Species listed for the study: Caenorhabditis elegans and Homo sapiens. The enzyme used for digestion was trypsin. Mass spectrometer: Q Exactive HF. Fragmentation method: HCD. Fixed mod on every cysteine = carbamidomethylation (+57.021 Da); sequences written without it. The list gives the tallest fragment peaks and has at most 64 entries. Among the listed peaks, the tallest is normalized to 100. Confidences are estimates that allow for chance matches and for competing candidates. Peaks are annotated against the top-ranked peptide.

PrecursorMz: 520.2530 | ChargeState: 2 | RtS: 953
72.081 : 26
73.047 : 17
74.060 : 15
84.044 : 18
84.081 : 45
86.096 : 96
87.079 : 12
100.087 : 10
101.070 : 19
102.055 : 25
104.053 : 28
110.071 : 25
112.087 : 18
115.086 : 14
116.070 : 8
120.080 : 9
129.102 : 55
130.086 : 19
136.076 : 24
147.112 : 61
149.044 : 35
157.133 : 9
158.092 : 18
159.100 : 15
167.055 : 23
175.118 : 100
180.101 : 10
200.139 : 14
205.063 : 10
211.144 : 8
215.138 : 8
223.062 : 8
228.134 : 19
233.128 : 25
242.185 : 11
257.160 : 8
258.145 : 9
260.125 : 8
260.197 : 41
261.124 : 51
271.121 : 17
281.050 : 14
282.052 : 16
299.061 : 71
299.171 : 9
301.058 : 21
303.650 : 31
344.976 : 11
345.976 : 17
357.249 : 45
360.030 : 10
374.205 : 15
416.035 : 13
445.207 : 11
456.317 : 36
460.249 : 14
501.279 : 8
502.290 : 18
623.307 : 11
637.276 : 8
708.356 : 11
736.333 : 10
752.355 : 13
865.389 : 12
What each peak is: 175.118 y1 +R, 460.249 y4 +GVE, 623.307 y5 +Y, 752.355 y6 +E, 637.276 b5, 736.333 b6 +V, 865.389 b7 +E, 158.092 y1-NH3, 303.650 y5-NH3++, 271.121 b2-NH3, 72.081 imm. V, 84.044 imm. E-H2O, 102.055 imm. E, 104.053 imm. M, 112.087 imm. R-NH3, 136.076 imm. Y
Peptide: MREYGVER
Confidence: near certain
Competing matches: n/a
Modified residues: none; Molecular formula: C43H70N14O14S; Error: -0.2 ppm; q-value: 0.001; Stretches of unproven order: M1-R2